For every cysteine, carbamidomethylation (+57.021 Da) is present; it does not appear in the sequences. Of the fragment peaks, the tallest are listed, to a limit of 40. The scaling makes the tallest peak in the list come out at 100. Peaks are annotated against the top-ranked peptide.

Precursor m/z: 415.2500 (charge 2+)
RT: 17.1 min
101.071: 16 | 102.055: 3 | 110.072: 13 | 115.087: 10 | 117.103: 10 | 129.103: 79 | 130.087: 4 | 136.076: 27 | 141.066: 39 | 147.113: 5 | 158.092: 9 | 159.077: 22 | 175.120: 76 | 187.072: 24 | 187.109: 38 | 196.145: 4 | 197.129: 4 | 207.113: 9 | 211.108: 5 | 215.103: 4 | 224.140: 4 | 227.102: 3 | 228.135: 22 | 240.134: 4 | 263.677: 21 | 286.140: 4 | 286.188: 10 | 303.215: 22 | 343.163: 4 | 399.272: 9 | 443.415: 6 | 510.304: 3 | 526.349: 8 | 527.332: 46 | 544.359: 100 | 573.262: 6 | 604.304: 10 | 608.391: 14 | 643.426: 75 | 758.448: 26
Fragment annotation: 175.12 [y1], 303.22 [y2], 544.36 [y4], 643.43 [y5], 758.45 [y6], 187.07 [b2], 286.14 [b3], 158.09 [y1-NH3], 286.19 [y2-NH3], 399.27 [y3-NH3], 526.35 [y4-H2O], 527.33 [y4-NH3], 159.08 [a2], 187.11 [internal DV-CO], 215.10 [internal DV], 228.14 [internal VQ], 343.16 [internal DVQ], 101.07 [Q immonium]
Best match: ADVQLKR [0.98]
Monoisotopic mass: 828.4818 Da
Precursor error: +4.5 ppm
Share of listed intensity explained: 64%
Cleavages seen: 5 of 6
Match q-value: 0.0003
Residues the ladder does not order: Q4-L5

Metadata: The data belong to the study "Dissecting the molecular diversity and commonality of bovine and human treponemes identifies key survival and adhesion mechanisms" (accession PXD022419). Conditions of this sample: material: cell pellet. Protease used: trypsin. Mass spectrometer: Q Exactive.